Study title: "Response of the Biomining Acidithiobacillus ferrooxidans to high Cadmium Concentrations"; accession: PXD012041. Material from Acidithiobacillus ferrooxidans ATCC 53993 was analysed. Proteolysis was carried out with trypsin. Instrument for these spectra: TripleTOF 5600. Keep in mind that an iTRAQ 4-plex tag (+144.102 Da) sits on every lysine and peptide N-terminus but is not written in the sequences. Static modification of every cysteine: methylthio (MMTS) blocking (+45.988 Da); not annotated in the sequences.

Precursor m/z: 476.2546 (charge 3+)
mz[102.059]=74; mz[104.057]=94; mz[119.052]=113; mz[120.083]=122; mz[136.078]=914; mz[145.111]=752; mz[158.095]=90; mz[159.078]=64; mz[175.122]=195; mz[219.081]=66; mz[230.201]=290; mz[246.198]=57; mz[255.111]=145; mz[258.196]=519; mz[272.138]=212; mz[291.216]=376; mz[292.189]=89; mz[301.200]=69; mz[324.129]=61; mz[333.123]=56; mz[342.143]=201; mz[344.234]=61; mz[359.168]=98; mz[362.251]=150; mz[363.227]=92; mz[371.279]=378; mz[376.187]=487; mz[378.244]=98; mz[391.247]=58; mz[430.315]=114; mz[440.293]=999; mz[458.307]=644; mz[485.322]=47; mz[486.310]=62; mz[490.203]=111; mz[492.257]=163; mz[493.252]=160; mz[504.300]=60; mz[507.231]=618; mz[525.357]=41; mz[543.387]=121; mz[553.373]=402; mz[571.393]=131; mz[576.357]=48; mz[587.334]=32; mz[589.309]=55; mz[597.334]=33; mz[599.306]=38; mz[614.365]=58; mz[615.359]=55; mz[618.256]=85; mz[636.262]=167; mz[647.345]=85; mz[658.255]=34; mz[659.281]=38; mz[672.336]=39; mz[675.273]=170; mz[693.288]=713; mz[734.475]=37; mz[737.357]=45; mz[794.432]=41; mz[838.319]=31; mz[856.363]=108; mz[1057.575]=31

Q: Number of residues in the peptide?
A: The peptide has 11 residues.

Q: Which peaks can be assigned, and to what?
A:
175.122 y1
376.187 y3
507.231 y4
693.288 y6
856.363 y7
258.196 b1
371.279 b2
458.307 b3
571.393 b4
158.095 y1-NH3
272.138 y2-NH3
359.168 y3-NH3
490.203 y4-NH3
618.256 y5-H2O
440.293 b3-H2O
553.373 b4-H2O
230.201 a1
430.315 a3
219.081 internal-MS
333.123 internal-MSN
136.078 imm. Y

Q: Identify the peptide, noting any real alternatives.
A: IISLYGEMSNR, secure, 99%

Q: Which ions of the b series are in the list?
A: b1, b2, b3 and b4.

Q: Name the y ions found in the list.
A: y1, y3, y4, y6 and y7.